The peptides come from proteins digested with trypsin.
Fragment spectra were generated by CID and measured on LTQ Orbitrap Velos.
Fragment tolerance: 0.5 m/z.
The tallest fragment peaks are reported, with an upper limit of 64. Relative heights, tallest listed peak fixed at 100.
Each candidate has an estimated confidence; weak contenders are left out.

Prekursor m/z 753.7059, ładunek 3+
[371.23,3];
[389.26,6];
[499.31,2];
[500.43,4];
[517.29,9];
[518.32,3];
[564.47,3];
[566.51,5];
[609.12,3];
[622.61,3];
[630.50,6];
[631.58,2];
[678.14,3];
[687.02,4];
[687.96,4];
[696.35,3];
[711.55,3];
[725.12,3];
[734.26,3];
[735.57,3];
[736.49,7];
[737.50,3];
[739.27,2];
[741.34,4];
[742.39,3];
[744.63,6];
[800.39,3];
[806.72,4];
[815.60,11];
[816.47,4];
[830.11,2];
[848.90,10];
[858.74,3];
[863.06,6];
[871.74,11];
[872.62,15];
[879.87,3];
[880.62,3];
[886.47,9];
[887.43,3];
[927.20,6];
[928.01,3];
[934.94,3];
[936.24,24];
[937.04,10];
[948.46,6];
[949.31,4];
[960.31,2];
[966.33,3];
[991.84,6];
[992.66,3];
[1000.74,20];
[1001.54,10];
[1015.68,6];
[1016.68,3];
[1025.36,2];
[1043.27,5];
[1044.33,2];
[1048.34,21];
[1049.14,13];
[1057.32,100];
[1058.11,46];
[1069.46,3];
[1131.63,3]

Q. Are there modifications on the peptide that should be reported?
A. No, none.

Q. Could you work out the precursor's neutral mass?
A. First m/z − 1.00728, then × 3: 2258.096 Da.

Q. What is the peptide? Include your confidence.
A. ADHSPEYSIMIEQQLQEIK
Estimated confidence: very high, 99%

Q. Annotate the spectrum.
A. b18^2 at 1057.32 | b16^2 at 936.24 | b18-H2O^2 at 1048.34 | b17^2 at 1000.74 | b14^2 at 815.60 | b15^2 at 871.74 | y4 at 517.29 | y7 at 886.47 | y8 at 1015.68 | y3 at 389.26 | b10 at 1131.63 | y8 iso1 at 1016.68 | y4 iso1 at 518.32 | b7 at 800.39

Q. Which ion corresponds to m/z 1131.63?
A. For m/z 1131.63, the assignment is b10: the first 10 residues (ADHSPEYSIM), charge 1+.

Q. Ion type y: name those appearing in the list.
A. y3, y4, y7 and y8.

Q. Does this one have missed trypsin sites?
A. Missed cleavages: none.

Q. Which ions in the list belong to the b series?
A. b7, b10, b14, b15, b16, b17 and b18.